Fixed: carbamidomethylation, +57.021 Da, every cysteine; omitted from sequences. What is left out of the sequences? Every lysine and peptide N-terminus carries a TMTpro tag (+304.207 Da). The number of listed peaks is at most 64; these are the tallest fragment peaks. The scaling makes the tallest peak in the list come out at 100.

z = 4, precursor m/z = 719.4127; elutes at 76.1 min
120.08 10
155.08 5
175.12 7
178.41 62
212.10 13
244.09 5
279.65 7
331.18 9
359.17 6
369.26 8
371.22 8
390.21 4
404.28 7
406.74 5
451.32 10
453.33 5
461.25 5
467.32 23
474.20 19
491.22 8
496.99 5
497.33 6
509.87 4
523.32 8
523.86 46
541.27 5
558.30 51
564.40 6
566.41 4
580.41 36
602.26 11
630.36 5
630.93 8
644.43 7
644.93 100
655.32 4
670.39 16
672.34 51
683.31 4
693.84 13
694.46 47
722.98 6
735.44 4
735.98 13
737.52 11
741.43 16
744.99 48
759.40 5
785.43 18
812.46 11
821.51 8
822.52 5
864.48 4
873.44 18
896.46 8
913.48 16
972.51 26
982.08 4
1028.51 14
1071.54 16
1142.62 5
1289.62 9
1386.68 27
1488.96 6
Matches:
  KPVILEVTPGGFDQINPATNR, confident
Modifications: only the fixed ones; Elemental formula: C117[13C]14H214N30[15N]4O37; Calculated monoisotopic mass: 2873.6260 Da; Error: -1.5 ppm; Bond coverage: 16 of 20; From protein: DnaJ homolog subfamily C member 13 (DNAJC13, O75165); Residues: 126-146; Species: Homo sapiens; Observed mass: 2873.622 Da
Matched peaks:
Imm-F: 120.08
PG internal: 155.08
y(1): 175.12
NP internal: 212.10
DQ internal: 244.09
y(5)++: 279.65
PGGF internal: 359.17
b(1)++: 369.26
y(3): 390.21
y(4): 461.25
b(3)++: 467.32
PGGFD internal: 474.20
b(4)++: 523.86
y(5)-NH3: 541.27
y(5): 558.30
b(5)++: 580.41
PGGFDQ internal: 602.26
b(6)++: 644.93
y(6)-NH3: 655.32
y(6): 672.34
y(13)++: 693.84
b(7)++: 694.46
b(8)-H2O++: 735.98
b(1): 737.52
b(8)++: 744.99
y(7): 785.43
y(8)-NH3: 896.46
y(8): 913.48
y(9): 1028.51
y(12): 1289.62
y(13): 1386.68
b(8): 1488.96

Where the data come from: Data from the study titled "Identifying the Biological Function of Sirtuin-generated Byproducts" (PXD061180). The biological source of the sample is Homo sapiens. Sample conditions: strain: HCT116; material: cell lysate; extract: soluble fraction after 48-58 °C heat gradient; multiplexed treatments: water control, O-acetyl-ADP-ribose, ADP-ribose, nicotinamide, NAD, AMP (1 mM each). Protease for the digest: trypsin. The measurements used Orbitrap Fusion Lumos as the mass spectrometer and HCD for fragmentation.